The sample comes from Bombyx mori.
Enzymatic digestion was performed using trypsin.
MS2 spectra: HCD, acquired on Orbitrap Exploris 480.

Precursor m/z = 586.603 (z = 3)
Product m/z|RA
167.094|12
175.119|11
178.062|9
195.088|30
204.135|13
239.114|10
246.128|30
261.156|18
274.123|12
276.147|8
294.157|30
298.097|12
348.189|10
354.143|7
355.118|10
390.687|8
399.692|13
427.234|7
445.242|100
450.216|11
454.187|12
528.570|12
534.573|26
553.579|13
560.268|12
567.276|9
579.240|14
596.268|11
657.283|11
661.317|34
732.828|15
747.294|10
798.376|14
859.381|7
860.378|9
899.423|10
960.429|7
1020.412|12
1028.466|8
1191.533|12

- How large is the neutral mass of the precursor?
  Mass (neutral) 1756.787 Da, computed as (m/z − 1.00728) × 3.

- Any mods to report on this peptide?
  Yes. Modification list: carbamidomethylation on C4.

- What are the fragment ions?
  204.135 [y_2 +GK]; 261.156 [y_3 +G]; 348.189 [y_4 +S]; 445.242 [y_5 +P]; 560.268 [y_6 +D]; 661.317 [y_7 +T]; 798.376 [y_8 +H]; 399.692 [y_8^2]; 899.423 [y_9 +T]; 450.216 [y_9^2]; 1028.466 [y_10 +E]; 1191.533 [y_11 +Y]; 596.268 [y_11^2]; 732.828 [y_13^2 +C[Carbamidomethyl]I]; 534.573 [y_14^3 +H]; 553.579 [y_15^3 +G]; 294.157 [b_3 +VGH]; 454.187 [b_4 +C[Carbamidomethyl]]; 567.276 [b_5 +I]; 859.381 [b_7 +YE]; 960.429 [b_8 +T]; 657.283 [b_11^2 +HTD]; 427.234 [y_5-H2O]; 390.687 [y_8-H2O^2]; 276.147 [b_3-H2O]; 167.094 [internal GH-CO]; 195.088 [internal GH]; 239.114 [internal TH]; 246.128 [internal C[Carbamidomethyl]I-CO]; 274.123 [internal C[Carbamidomethyl]I]; 298.097 [internal HC[Carbamidomethyl]]; 354.143 [internal HTD]; 355.118 [internal GHC[Carbamidomethyl]]

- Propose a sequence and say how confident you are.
  VGHC[Carbamidomethyl]IYETHTDPSGGK
Estimated probability: 99%